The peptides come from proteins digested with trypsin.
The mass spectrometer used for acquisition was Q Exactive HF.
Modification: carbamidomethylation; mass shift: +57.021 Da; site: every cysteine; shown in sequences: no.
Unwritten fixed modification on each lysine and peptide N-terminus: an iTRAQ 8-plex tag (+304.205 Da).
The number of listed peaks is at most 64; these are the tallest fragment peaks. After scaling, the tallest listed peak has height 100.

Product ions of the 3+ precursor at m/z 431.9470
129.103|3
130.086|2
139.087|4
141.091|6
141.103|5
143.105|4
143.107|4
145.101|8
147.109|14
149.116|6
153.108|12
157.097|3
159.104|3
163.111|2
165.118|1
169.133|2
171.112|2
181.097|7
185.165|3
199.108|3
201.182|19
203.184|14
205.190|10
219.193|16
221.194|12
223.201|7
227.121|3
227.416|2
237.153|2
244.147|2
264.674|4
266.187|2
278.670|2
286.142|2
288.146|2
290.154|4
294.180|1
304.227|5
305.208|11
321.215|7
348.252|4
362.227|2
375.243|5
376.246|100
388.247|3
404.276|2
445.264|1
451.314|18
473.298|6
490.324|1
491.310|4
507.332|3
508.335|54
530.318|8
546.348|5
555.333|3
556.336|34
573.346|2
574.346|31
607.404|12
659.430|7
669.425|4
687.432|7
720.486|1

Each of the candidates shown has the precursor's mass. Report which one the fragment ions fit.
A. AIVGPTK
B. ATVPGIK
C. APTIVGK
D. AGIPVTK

Candidate C.

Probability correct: 99%
Peak identities: int VG-CO = 129.103, int VG = 157.097, int PT-CO = 171.112, int PT-H2O = 181.097, int PT = 199.108, cleaved tag = 305.208, a1 = 348.252, b1 = 376.246, y1 = 451.314, b2 = 473.298, y2-H2O = 490.324, y2-NH3 = 491.310, y2 = 508.335, a3 = 546.348, b3-H2O = 556.336, b3 = 574.346, y3 = 607.404, a4 = 659.430, b4-H2O = 669.425, b4 = 687.432, y4 = 720.486